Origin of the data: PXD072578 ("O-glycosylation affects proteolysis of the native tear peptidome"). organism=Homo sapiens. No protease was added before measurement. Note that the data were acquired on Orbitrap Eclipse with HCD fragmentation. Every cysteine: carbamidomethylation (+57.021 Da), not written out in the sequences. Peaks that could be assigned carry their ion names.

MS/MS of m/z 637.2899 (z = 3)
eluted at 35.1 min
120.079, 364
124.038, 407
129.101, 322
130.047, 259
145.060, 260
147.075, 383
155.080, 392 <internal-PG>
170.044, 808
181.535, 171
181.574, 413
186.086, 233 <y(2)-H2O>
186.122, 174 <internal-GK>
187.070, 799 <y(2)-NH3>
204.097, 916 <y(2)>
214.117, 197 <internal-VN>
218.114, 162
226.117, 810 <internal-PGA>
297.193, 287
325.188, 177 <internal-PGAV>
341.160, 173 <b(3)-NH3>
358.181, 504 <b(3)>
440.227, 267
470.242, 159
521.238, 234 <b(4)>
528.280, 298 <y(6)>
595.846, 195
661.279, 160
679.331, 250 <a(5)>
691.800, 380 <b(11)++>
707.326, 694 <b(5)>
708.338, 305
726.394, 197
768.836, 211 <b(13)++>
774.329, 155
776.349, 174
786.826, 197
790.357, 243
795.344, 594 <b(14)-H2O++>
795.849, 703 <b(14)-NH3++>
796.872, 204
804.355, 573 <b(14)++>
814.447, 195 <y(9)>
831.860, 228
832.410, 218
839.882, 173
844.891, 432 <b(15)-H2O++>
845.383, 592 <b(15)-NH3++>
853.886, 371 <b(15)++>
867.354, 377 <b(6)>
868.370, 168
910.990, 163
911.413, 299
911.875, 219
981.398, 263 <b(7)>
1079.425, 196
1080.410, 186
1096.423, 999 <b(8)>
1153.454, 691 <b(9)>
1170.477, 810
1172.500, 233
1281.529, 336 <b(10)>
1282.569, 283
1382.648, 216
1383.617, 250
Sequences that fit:
1) NSRYWCNDGKTPGAVNA [secure]
Formula: C80H120N26O27S
Monoisotopic mass: 1908.8537 Da
Precursor mass error: -3.0 ppm
Share of listed intensity explained: 56%
Cleavages seen: 12 of 16
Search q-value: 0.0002
Protein: Lysozyme C (LYZ, P61626)
Position in protein: 78-94
Precursor neutral mass: 1908.848 Da
Residues whose order the peaks leave open: N1-R3, P12-G13, N16-A17